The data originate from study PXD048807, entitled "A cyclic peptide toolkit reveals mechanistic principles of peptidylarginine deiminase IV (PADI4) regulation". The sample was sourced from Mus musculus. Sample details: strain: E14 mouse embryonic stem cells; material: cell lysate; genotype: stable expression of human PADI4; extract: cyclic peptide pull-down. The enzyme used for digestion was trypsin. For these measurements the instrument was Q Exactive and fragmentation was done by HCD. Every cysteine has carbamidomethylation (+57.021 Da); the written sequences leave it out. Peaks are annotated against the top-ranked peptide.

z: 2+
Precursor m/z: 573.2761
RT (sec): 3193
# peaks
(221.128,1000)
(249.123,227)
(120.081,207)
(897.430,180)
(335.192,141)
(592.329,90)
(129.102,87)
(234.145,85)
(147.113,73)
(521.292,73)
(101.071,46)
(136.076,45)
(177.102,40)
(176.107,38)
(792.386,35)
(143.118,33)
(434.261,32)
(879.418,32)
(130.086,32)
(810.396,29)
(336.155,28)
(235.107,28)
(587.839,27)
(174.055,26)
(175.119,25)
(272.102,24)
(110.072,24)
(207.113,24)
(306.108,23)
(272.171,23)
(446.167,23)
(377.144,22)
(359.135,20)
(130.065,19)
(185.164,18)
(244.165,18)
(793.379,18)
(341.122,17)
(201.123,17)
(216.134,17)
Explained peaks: 147.113 (y1 +K) | 234.145 (y2 +S) | 335.192 (y3 +T) | 434.261 (y4 +V) | 521.292 (y5 +S) | 592.329 (y6 +A) | 810.396 (y7 +W[+31.9898]) | 897.430 (y8 +S) | 249.123 (b2 +TF) | 336.155 (b3 +S) | 129.102 (y1-H2O) | 130.086 (y1-NH3) | 216.134 (y2-H2O) | 792.386 (y7-H2O) | 793.379 (y7-NH3) | 879.418 (y8-H2O) | 221.128 (a2) | 201.123 (internal VT) | 207.113 (internal FS-CO) | 235.107 (internal FS) | 306.108 (internal SW[+31.9898]) | 359.135 (internal SW[+31.9898]A-H2O) | 377.144 (internal SW[+31.9898]A) | 120.081 (immonium F)
Best hit: TFSW[+31.9898]ASVTSK 90%
Formula: C51H76N12O18; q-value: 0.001; Source protein: Ras GTPase-activating protein-binding protein 1 (G3bp1, P97855); Observed mass: 1144.538 Da